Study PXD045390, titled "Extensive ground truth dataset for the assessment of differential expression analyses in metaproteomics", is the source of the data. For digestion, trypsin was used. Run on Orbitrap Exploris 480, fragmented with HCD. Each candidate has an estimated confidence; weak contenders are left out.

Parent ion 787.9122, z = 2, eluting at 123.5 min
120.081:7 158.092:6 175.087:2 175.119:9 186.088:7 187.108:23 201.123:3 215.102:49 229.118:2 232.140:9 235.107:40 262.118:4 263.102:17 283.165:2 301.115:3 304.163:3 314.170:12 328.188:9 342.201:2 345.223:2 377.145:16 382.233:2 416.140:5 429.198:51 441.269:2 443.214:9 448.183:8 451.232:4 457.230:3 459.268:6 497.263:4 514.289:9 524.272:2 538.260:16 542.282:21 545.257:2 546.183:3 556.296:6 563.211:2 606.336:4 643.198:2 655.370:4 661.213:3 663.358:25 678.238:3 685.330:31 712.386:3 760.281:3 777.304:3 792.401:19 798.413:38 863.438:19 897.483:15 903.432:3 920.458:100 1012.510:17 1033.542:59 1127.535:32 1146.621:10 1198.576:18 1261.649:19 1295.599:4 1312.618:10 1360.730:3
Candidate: DVVDILGAEGFNIGR (confidence 99%)
PTMs: none | Elemental formula: C69H111N19O23 | Calculated monoisotopic mass: 1573.8100 Da | Intensity explained: 60% | Precursor neutral mass: 1573.810 Da | Stretches of unproven order: D1-V2
Ions assigned: 175.12 is y1, 232.14 is y2, 345.22 is y3, 459.27 is y4, 606.34 is y5, 663.36 is y6, 792.40 is y7, 863.44 is y8, 920.46 is y9, 1033.54 is y10, 1146.62 is y11, 1261.65 is y12, 1360.73 is y13, 215.10 is b2, 314.17 is b3, 429.20 is b4, 542.28 is b5, 655.37 is b6, 712.39 is b7, 158.09 is y1-NH3, 903.43 is y9-NH3, 524.27 is b5-H2O, 187.11 is a2, 514.29 is a5, 201.12 is internal-DI-CO, 229.12 is internal-DI, 262.12 is internal-FN, 328.19 is internal-VDI, 342.20 is internal-DIL, 441.27 is internal-VDIL, 120.08 is Imm-F
Looks chimeric with: DFNADDVIFSFER [z=2] - 263.10 is b2, 304.16 is y2, 377.15 is b3, 448.18 is b4, 451.23 is y3, 538.26 is y4, 563.21 is b5, 678.24 is b6, 685.33 is y5, 777.30 is b7, 798.41 is y6, 897.48 is y7, 1012.51 is y8, 1127.54 is y9, 1198.58 is y10, 1312.62 is y11